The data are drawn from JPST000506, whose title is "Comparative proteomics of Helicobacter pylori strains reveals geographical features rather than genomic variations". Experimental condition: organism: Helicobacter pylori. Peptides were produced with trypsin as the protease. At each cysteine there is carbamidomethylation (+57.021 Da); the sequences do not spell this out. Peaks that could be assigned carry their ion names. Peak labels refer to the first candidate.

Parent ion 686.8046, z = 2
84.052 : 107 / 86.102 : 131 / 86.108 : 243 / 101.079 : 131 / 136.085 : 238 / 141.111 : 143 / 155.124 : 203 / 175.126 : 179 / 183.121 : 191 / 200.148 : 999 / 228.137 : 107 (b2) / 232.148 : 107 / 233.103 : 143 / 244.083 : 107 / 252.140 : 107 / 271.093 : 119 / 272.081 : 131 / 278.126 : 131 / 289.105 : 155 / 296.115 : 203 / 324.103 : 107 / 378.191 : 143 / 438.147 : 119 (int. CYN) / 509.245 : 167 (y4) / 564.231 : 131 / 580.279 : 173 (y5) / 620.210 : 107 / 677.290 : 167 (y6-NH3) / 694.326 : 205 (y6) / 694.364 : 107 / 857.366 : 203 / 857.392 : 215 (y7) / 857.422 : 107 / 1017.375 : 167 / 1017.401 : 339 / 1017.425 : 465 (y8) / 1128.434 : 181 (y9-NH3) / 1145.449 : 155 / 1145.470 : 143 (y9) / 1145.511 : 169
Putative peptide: NIQCYNANYGR
Reliability: firm, 99%
Other contenders: none close
Mods: only the fixed ones; Molecular formula: C57H85N19O19S; Share of listed intensity explained: 26%; Cleavages seen: 6 of 10; Taxon: Helicobacter pylori; Precursor neutral mass: 1371.595 Da